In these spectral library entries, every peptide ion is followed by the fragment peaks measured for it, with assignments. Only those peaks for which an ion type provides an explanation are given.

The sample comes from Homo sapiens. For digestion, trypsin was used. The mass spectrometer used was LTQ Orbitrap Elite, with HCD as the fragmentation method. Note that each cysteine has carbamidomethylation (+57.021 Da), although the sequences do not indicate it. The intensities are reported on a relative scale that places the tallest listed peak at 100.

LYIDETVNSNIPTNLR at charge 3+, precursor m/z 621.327
> 136.08 15 <Imm-Y>
> 173.13 1 <int TV-CO>
> 175.12 6 <y1>
> 184.07 2 <int NS-H2O>
> 201.12 2 <int TV>
> 202.08 6 <int NS>
> 214.12 2 <int VN>
> 228.13 1 <int NI>
> 229.12 1 <int ID>
> 245.08 2 <int DE>
> 249.16 20 <a2>
> 271.18 1 <y2-NH3>
> 277.15 12 <b2>
> 288.20 1 <y2>
> 298.11 1 <int NSN-H2O>
> 300.68 13 <y5++>
> 313.15 2 <int PTN>
> 316.12 2 <int NSN>
> 328.11 4 <int DET-H2O>
> 346.12 2 <int DET>
> 358.16 2 <int IDE>
> 385.22 1 <y3-NH3>
> 390.24 1 <b3>
> 392.18 2 <int YID>
> 402.25 3 <y3>
> 426.23 1 <int NIPT>
> 429.21 2 <int NSNI>
> 445.20 1 <int DETV>
> 459.21 2 <int IDET>
> 503.29 11 <y4>
> 505.27 2 <b4>
> 521.22 2 <int YIDE>
> 582.34 4 <y5-H2O>
> 583.32 5 <y5-NH3>
> 600.35 100 <y5>
> 634.31 1 <b5>
> 713.43 6 <y6>
> 717.35 3 <b6-H2O>
> 735.36 3 <b6>
> 816.41 3 <b7-H2O>
> 827.48 4 <y7>
> 834.43 2 <b7>
> 897.47 1 <y8-NH3>
> 914.50 3 <y8>
> 948.47 1 <b8>
> 1011.52 4 <y9-NH3>
> 1028.55 5 <y9>
> 1035.51 1 <b9>
> 1127.60 1 <y10>
Conf.: near certain

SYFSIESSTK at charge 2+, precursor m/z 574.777
> 120.08 38 <Imm-F>
> 129.10 8 <y1-H2O>
> 130.09 3 <y1-NH3>
> 136.08 24 <Imm-Y>
> 147.11 7 <y1>
> 223.11 100 <a2>
> 248.16 7 <y2>
> 251.10 21 <b2>
> 335.19 5 <y3>
> 422.22 13 <y4>
> 533.26 3 <y5-H2O>
> 551.27 14 <y5>
> 664.35 12 <y6>
> 733.37 4 <y7-H2O>
> 751.38 32 <y7>
> 880.44 5 <y8-H2O>
> 898.45 44 <y8>
Conf.: near certain